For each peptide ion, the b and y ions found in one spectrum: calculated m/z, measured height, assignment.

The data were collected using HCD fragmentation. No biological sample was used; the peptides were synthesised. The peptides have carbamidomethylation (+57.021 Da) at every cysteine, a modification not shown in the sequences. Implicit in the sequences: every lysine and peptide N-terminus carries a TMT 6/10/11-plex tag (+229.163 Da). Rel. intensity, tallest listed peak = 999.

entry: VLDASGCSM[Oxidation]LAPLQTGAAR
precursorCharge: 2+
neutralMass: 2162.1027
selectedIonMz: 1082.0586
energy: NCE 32
          MZ       height          ion
     175.119          151           y1
     246.156           30           y2
     329.239          515           b1
     374.215           91           y4
     442.323          272           b2
     475.262           91           y5
     557.350          999           b3
     603.321           91           y6
     628.387          242           b4
     715.419          182           b5
     772.440           91           b6
     813.458          636           y8
     884.495          212           y9
     932.471           91           b7
     997.579           91          y10
    1019.503           91           b8
    1166.538           61           b9
    1279.622           61          b10
    1350.660          121          b11
    1448.698           30          y14
    1535.730           30          y15
    1606.768           61          y16

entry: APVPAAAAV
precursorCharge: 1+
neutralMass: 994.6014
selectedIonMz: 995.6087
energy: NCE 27
          MZ       height          ion
     301.207          300           b1
     398.260           70           b2
     497.328          999           b3
     499.287          430           y6
     594.381           10           b4
     598.356           10           y7
     665.418          210           b5
     695.409          330           y8
     736.456          280           b6
     807.493          310           b7
     878.530          270           b8

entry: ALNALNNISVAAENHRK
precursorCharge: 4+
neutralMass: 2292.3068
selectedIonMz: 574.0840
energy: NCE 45
          MZ       height          ion
     301.207          350           b1
     335.222           50       y3(2+)
     376.276          649           y1
     392.243          100       y4(2+)
     414.291          320           b2
     456.764           30       y5(2+)
     492.283           90       y6(2+)
     527.801          270       y7(2+)
     528.334          999           b3
     577.336          170       y8(2+)
     599.371          989           b4
     620.852          480       y9(2+)
     627.348           40      y15(3+)
     677.394           50      y10(2+)
     712.456          330           b5
     734.415           20      y11(2+)
     783.479           40           y4
     826.498          190           b6
     912.521           60           y5
     940.541          100           b7
     983.558           60           y6
    1054.595           90           y7
    1240.696           50           y9

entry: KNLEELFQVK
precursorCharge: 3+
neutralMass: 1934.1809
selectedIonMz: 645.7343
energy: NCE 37
          MZ       height          ion
     294.218           40       b1(2+)
     351.239          120       b2(2+)
     376.276          420           y1
     407.781          110       b3(2+)
     472.302          390       b4(2+)
     475.344          360           y2
     536.824          999       b5(2+)
     593.366          569       b6(2+)
     603.403          320           y3
     666.900          270       b7(2+)
     701.471           30           b2
     730.929          270       b8(2+)
     750.471          330           y4
     780.464           50       b9(2+)
     814.555           20           b3
     863.555          120           y5
     943.598           60           b4
     992.598           90           y6
    1072.640          120           b5
    1121.640           40           y7
    1185.724           70           b6
    1234.724           10           y8
    1332.793           50           b7
    1348.767           20           y9
    1460.851           20           b8

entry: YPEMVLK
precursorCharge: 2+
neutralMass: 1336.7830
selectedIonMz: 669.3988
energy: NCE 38
          MZ       height          ion
     376.276          539           y1
     393.234          999           b1
     473.286           30       y6(2+)
     489.360          390           y2
     490.286           30           b2
     588.428          170           y3
     619.329          150           b3
     719.469          170           y4
     750.369          130           b4
     848.511           60           y5
     849.438          110           b5
     945.564          599           y6
     962.522           50           b6

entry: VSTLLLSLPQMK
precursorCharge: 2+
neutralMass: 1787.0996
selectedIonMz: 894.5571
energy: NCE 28
          MZ       height          ion
     329.239          220           b1
     376.276          150           y1
     416.271           70           b2
     507.316           80           y2
     517.318           90           b3
     630.402          200           b4
     635.375           20           y3
     732.428          999           y4
     743.486          290           b5
     845.512          170           y5
     856.570          360           b6
     932.544          320           y6
     943.603          200           b7
    1045.628          160           y7
    1056.687          160           b8
    1158.712           90           y8
    1271.796           30           y9
    1281.798           10          b10
    1372.844           20          y10
    1412.838           10          b11
    1459.876           60          y11

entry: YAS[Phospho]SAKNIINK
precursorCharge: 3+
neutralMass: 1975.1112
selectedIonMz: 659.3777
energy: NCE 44
          MZ       height          ion
     376.276          869           y1
     393.234          999           b1
     464.271          390           b2
     490.319          899           y2
     594.397           30       y6(2+)
     603.403          579           y3
     629.916           40       y7(2+)
     673.432          100       y8(2+)
     716.487          180           y4
     830.530          200           y5
    1583.892           40          y10

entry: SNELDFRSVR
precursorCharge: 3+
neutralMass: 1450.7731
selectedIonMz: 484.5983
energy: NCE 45
          MZ       height          ion
     175.119          669           y1
     259.164           80       y4(2+)
     274.187          100           y2
     317.202          240           b1
     332.698          999       y5(2+)
     361.219          490           y3
     390.212           20       y6(2+)
     431.245          490           b2
     446.754           20       y7(2+)
     546.288           20       b7(2+)
     560.288          500           b3
     568.296           10       y9(2+)
     664.389           20           y5
     673.372           70           b4
     788.399          170           b5

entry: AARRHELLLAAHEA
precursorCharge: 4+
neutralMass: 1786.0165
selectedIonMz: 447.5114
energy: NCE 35
          MZ       height          ion
     219.098           40           y2
     274.507           30       b5(3+)
     317.521          200       b6(3+)
     342.727           30       b4(2+)
     355.216          110       b7(3+)
     356.156           80           y3
     392.910          240       b8(3+)
     427.194           30           y4
     430.605          460       b9(3+)
     454.284          999      b10(3+)
     475.778           60       b6(2+)
     477.963          869      b11(3+)
     498.231           80           y5
     532.320           80       b7(2+)
     588.862          230       b8(2+)
     611.315           40           y6
     645.404          330       b9(2+)
     680.922          769      b10(2+)
     716.441          400      b11(2+)

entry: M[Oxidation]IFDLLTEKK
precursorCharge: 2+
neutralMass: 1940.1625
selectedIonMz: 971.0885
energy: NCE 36
          MZ       height          ion
     376.276          390           y1
     377.206          350           b1
     490.290          150           b2
     538.858           60       y5(2+)
     595.400          539       y6(2+)
     637.358           80           b3
     652.913           50       y7(2+)
     726.447           80       y8(2+)
     733.534          599           y2
     752.385          260           b4
     782.989          130       y9(2+)
     862.576          320           y3
     865.469          110           b5
     963.624          709           y4
     978.553          100           b6
    1076.708          450           y5
    1079.601           30           b7
    1189.792          999           y6
    1208.643           30           b8
    1304.819          370           y7
    1451.887          420           y8
    1564.971          250           y9